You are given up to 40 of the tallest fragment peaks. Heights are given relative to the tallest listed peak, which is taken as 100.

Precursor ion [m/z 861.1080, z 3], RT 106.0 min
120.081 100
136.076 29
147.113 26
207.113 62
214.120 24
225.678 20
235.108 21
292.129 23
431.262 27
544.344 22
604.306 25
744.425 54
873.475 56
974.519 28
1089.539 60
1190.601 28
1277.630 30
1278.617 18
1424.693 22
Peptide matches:
1. AYGVNVVVAVNAFSTDTEAELNAVK, 0.99
Modifications: none | Calculated mass: 2580.3071 Da | Mass error: -1.9 ppm | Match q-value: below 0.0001 | Species: Solanum lycopersicum | Observed mass: 2580.302 Da | Stretches of unproven order: A1-Y2, V4-V6, V7-A9, V10-A12, T17-E18, A19-E20, N22-V24
Peak labels: immonium F at 120.08 | immonium Y at 136.08 | y(1)+ at 147.11 | a(2)+ at 207.11 | internal-VN at 214.12 | b(2)+ at 235.11 | b(3)+ at 292.13 | y(4)+ at 431.26 | y(5)+ at 544.34 | b(6)+ at 604.31 | y(7)+ at 744.43 | b(9)+ at 873.48 | y(9)+ at 974.52 | y(10)+ at 1089.54 | y(11)+ at 1190.60 | y(12)+ at 1277.63 | y(13)+ at 1424.69

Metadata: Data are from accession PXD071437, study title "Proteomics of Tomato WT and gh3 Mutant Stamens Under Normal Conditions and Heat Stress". Biological source: Solanum lycopersicum. Sample details: strain: Micro-Tom; material: stamens from 10 mm floral buds. The digestion used trypsin. Tandem mass spectra were obtained on Q Exactive.